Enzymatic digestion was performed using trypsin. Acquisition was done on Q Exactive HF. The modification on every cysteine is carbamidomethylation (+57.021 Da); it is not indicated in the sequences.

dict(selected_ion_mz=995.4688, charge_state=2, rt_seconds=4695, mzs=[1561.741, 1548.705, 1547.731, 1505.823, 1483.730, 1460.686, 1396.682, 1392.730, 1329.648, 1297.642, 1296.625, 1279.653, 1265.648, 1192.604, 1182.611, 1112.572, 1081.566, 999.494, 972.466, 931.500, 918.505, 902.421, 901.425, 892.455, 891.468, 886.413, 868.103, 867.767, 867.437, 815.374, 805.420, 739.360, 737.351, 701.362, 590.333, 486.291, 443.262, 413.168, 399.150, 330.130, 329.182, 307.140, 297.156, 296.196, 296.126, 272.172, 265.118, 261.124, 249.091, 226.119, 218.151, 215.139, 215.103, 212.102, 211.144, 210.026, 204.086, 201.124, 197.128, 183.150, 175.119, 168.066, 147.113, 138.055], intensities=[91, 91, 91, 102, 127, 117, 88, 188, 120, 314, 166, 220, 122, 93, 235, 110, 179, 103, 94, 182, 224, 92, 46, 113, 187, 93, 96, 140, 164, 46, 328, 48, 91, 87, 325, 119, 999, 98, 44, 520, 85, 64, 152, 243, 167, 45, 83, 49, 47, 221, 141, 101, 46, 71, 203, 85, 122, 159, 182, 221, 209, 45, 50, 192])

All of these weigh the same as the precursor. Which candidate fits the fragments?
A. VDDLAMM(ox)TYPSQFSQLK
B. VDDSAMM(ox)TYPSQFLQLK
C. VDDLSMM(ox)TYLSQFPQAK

Choice C, VDDLSMM(ox)TYLSQFPQAK.

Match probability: 0.95
Annotated peaks:
y(4)	443.262
b(3)	330.130
y(7)	805.420
y(5)	590.333
y(10)	1182.611
y(8)	918.505
y(9)	1081.566
y(2)-NH3	201.124
int(PQA)	297.156
y(2)	218.151
y(13)-CH4SO	1483.730
y(11)-CH4SO	1265.648
y(11)	1329.648
y(12)	1460.686
y(13)	1547.731
y(6)-NH3	701.362
y(3)-NH3	329.182
y(1)	147.113
b(2)	215.103